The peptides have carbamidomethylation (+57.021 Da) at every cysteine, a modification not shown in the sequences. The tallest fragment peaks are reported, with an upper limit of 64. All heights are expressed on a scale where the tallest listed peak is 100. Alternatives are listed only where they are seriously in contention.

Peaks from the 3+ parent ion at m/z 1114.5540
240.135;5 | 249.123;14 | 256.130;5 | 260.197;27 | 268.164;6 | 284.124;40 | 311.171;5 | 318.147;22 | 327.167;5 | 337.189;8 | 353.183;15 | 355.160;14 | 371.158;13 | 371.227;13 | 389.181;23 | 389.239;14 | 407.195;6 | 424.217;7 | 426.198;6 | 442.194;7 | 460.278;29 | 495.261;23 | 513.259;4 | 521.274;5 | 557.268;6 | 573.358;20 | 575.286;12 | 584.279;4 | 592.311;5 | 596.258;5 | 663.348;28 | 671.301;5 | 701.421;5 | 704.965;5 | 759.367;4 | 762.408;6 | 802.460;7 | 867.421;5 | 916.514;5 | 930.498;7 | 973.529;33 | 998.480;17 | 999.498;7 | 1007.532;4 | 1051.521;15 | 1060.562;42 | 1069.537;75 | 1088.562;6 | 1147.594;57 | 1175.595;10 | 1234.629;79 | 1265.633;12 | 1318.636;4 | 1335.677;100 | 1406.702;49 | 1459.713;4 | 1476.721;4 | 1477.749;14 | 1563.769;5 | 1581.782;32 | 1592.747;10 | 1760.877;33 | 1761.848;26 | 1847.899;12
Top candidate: TFSAPAPSPAAAPVASASPADAATSSSGNTQLAEIK
P(correct): 99%
Mods: none
Theoretical neutral mass: 3340.6423 Da
Error: -0.6 ppm
Bonds covered: 24 of 35
Measured neutral mass: 3340.640 Da
Residues whose order the peaks leave open: T1-F2, S3-A4, P5-A6, P7-S8, P9-A11, P13-V14, A15-A17, P19-A20, I35-K36
Peak identities: 1335.677 y13, 1234.629 y12, 1069.537 b12, 1147.594 y11, 1406.702 y14, 1060.562 y10, 284.124 PAD internal, 1760.877 y18, 973.529 y9, 1581.782 b18, 460.278 y4, 260.197 y2, 389.181 b4-H2O, 318.147 b3-H2O, 573.358 y5, 998.480 b11, 1051.521 b12-H2O, 353.183 PAPS internal, 249.123 b2, 1477.749 y15, 355.160 PADA internal, 389.239 y3, 371.227 y3-H2O, 371.158 SPAD internal, 1265.633 b14, 575.286 b6, 1847.899 y19, 1592.747 y16, 337.189 APAP internal, 802.460 y7, 424.217 PSPAA internal, 426.198 PADAA internal, 268.164 APV internal, 557.268 b6-H2O, 407.195 b4, 701.421 y6, 256.130 SAP internal, 327.167 SAPA internal, 916.514 y8, 240.135 APA internal, 1563.769 b18-H2O, 311.171 PAAA internal, 521.274 PAPSPA internal, 1318.636 y13-NH3, 759.367 b8, 1459.713 y15-H2O, 1476.721 b17-H2O

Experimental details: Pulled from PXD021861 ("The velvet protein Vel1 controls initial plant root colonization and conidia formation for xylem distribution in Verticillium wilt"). Taxonomy: Verticillium dahliae JR2. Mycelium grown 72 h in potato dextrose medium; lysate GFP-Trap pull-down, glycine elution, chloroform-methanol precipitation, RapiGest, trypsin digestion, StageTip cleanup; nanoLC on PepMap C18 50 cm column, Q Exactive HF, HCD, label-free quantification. The proteins had been digested by trypsin. The instrument used was Q Exactive HF. Where isotope peaks gave a fragment's charge, it was converted to its singly charged m/z.